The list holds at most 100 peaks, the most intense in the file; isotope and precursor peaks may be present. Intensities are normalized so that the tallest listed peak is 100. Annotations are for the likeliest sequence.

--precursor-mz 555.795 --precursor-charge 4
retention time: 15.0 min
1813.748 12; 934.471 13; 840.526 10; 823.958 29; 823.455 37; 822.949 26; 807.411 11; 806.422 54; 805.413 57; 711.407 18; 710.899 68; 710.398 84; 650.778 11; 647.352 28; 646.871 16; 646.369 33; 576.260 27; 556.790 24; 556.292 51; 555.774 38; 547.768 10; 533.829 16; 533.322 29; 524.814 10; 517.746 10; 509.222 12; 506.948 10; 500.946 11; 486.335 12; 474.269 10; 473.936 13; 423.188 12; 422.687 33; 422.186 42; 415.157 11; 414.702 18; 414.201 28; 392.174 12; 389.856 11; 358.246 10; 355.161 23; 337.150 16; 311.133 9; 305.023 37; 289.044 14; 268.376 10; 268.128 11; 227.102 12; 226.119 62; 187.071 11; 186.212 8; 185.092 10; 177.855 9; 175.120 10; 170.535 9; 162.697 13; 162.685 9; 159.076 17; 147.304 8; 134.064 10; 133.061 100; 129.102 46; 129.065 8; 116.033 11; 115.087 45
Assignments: [(116.033, "y1-NH3"), (133.061, "y1"), (134.064, "y1+i"), (187.071, "y2-NH3"), (337.150, "int EPQ-H2O"), (355.161, "int EPQ"), (358.246, "b3"), (392.174, "y4"), (473.936, "b12^3"), (474.269, "b12^3+i"), (486.335, "b4"), (524.814, "b9-NH3^2"), (533.322, "b9^2"), (576.260, "y6"), (646.369, "b11^2"), (646.871, "b11^2+i"), (710.398, "b12^2"), (710.899, "b12^2+i"), (711.407, "b12^2+2i"), (822.949, "b14^2"), (823.455, "b14^2+i"), (823.958, "b14^2+2i"), (840.526, "b7")]
First choice: KTKKPKEPQPEQPQPSTSAN - good
Modified residues: none | Intensity explained: 41% | From protein: ATP-dependent RNA helicase DDX24 (DDX24, Q9GZR7) | Protein's organism: Homo sapiens | Order taken from the database: K1-K3, P5-E7, P8-Q9, P10-E11, P13-Q14, P15-S16, T17-A19

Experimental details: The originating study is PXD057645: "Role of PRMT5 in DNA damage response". Sample organism: Homo sapiens. The protease used was trypsin. MS2 spectra: HCD, acquired on Orbitrap Exploris 240.